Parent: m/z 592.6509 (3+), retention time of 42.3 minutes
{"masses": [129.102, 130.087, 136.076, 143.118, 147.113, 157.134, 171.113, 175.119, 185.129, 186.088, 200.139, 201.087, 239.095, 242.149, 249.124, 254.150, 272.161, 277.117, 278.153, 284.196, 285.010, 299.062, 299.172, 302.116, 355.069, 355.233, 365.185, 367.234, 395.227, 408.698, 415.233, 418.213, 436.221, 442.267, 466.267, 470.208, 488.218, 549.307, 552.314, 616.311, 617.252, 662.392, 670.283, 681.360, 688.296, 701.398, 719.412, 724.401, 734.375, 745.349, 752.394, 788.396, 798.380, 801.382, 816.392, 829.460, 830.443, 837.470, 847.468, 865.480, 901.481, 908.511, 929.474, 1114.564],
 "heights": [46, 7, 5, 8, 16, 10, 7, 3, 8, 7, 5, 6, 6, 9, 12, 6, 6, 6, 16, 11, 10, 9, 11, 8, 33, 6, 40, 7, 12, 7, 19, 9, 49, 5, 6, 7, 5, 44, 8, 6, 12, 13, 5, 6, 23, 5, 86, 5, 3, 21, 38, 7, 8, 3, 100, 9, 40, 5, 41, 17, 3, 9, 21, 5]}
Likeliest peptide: KPGM(+15.99)SVEAIQGIIASMK
P(correct): 0.55
Next best: KP(+15.99)GMSVEAIQGIIASMK, probability 0.45
Peak assignments for the leading candidate: 147.113 [y1], 278.153 [y2], 365.185 [y3], 436.221 [y4], 549.307 [y5], 662.392 [y6], 719.412 [y7], 847.468 [y8], 616.311 [b6], 745.349 [b7], 816.392 [b8], 408.698 [b8²⁺], 929.474 [b9], 1114.564 [b11], 129.102 [y1-H2O], 130.087 [y1-NH3], 418.213 [y4-H2O], 701.398 [y7-H2O], 829.460 [y8-H2O], 830.443 [y8-NH3], 415.233 [y8-H2O²⁺], 552.314 [b6-CH4SO], 681.360 [b7-CH4SO], 752.394 [b8-CH4SO], 798.380 [b8-H2O], 865.480 [b9-CH4SO], 788.396 [a8], 901.481 [a9], 143.118 [internal GI-CO], 157.134 [internal AI-CO], 171.113 [internal GI], 185.129 [internal AI], 186.088 [internal QG], 201.087 [internal EA], 242.149 [internal IQ], 254.150 [internal IAS-H2O], 272.161 [internal IAS], 284.196 [internal GII], 299.172 [internal IQG], 302.116 [internal PGM(+15.99)], 355.233 [internal GIIA], 488.218 [internal PGM(+15.99)SV]

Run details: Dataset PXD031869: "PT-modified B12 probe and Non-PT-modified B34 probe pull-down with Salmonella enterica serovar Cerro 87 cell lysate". organism=Salmonella enterica subsp. enterica serovar Cerro. The sample: strain: Cerro 87; material: cell lysate pull-down; medium: LB; treatment: PT-modified DNA probe B12 pull-down. Peptides were generated by digestion with trypsin. MS/MS acquired on Q Exactive.